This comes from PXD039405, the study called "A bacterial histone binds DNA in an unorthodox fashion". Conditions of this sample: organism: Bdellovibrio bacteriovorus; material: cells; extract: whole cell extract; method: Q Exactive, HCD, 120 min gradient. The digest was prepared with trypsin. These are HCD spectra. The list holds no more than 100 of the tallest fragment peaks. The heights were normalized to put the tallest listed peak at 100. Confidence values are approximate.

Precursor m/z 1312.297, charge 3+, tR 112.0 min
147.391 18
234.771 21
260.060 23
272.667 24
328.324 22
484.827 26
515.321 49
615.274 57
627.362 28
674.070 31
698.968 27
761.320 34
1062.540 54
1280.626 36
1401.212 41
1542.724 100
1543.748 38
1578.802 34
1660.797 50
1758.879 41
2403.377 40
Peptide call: DTNGNLYAADVNETTGAVSVK(+58.01)TITYTDSSGAASSPTAVK
Est. probability: 0.30
Neutral mass: 3933.869 Da
Labelled peaks: y5 at 515.32, y12 at 1062.54, y16 at 1542.72, y31(2+) at 1543.75, y33(2+) +YA at 1660.80, b6 at 615.27, b7-NH3 at 761.32